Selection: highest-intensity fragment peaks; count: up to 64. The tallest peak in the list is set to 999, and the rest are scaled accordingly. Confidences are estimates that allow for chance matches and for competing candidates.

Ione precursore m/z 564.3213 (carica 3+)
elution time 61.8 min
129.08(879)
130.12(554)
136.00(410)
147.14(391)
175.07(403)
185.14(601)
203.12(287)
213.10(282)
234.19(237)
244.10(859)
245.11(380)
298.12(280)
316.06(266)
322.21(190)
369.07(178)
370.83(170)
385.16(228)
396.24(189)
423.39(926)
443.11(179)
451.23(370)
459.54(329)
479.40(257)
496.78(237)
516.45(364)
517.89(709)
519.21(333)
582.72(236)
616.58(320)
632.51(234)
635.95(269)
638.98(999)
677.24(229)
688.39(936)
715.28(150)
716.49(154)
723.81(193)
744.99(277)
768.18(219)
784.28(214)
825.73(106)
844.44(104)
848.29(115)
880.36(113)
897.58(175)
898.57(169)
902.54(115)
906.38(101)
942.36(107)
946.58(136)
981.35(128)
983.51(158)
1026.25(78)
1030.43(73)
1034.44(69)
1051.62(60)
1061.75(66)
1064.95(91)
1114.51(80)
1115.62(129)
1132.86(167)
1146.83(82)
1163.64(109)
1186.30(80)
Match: DSLVIEHIQVNKAPK
Assignment confidence: 0.99
Modifications: none
Formula: C75H127N21O23
Intensity explained: 47%
Bonds covered: 10 of 14
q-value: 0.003
Precursor neutral mass: 1689.942 Da
Residues whose order the peaks leave open: D1-S2, Q9-N11, K12-A13
Peak labels: 147.14 [y1], 244.10 [y2], 443.11 [y4], 784.28 [y7], 897.58 [y8], 1034.44 [y9], 517.89 [y9^2+], 1163.64 [y10], 582.72 [y10^2+], 638.98 [y11^2+], 688.39 [y12^2+], 744.99 [y13^2+], 203.12 [b2], 316.06 [b3], 129.08 [y1-H2O], 185.14 [b2-H2O], 175.07 [a2], 298.12 [b3-H2O or y3-NH3], 459.54 [y12^3+ or b12^3+]

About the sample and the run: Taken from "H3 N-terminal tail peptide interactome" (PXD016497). The sample was sourced from Xenopus laevis. Experimental condition: material: egg extract; extract: biotinylated H3.3 N-terminal tail peptide pull-down, streptavidin beads. Proteolysis was carried out with trypsin. Spectra from Orbitrap Fusion, fragmentation method HCD. Expect fragment mass errors of up to 0.5 m/z.